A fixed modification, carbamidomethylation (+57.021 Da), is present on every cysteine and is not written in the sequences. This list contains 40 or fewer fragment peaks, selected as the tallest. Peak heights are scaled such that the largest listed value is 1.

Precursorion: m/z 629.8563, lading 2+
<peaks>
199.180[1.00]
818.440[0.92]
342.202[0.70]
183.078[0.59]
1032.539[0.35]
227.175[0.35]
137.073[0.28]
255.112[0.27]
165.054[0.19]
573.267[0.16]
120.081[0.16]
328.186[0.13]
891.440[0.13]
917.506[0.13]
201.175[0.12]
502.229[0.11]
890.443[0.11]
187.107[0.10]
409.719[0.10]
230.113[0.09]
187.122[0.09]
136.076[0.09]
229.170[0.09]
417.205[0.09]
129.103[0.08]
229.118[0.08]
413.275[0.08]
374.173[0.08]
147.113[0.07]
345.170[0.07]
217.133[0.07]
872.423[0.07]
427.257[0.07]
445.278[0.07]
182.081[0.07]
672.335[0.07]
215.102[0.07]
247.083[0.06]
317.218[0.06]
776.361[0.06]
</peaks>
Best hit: LIDVPFEQAVK (almost certain)
Modified residues: none
Elemental formula: C59H95N13O17
Precursor error: +0.9 ppm
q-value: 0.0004
Measured neutral mass: 1257.698 Da
Residues whose order the peaks leave open: P5-E7, A9-V10
Annotation:
<peaks>
199.180[1.00] = a2+
818.440[0.92] = y7+
342.202[0.70] = b3+
183.078[0.59] = ?
1032.539[0.35] = y9+
227.175[0.35] = b2+
137.073[0.28] = ?
255.112[0.27] = ?
165.054[0.19] = ?
573.267[0.16] = int. PFEQA
120.081[0.16] = imm. F
328.186[0.13] = int. IDV
891.440[0.13] = ?
917.506[0.13] = y8+
201.175[0.12] = ?
502.229[0.11] = int. PFEQ
890.443[0.11] = ?
187.107[0.10] = int. DV-CO
409.719[0.10] = ?
230.113[0.09] = ?
187.122[0.09] = ?
136.076[0.09] = ?
229.170[0.09] = ?
417.205[0.09] = ?
129.103[0.08] = y1-H2O+
229.118[0.08] = int. ID
413.275[0.08] = ?
374.173[0.08] = int. PFE
147.113[0.07] = y1+
345.170[0.07] = ?
217.133[0.07] = ?
872.423[0.07] = ?
427.257[0.07] = ?
445.278[0.07] = y4+
182.081[0.07] = ?
672.335[0.07] = int. PFEQAV
215.102[0.07] = int. DV
247.083[0.06] = ?
317.218[0.06] = y3+
776.361[0.06] = ?
</peaks>

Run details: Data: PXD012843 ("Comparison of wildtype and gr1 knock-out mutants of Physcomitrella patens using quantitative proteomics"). Derived from Physcomitrium patens. Sample details: material: protonema; treatment: high light; time: 1 h; mixed genotypes: wild type background (plastid roGFP2 sensor line) and gr1 knockout. The peptides result from digestion with trypsin. Peptides were fragmented with HCD and the spectra were recorded on Q Exactive.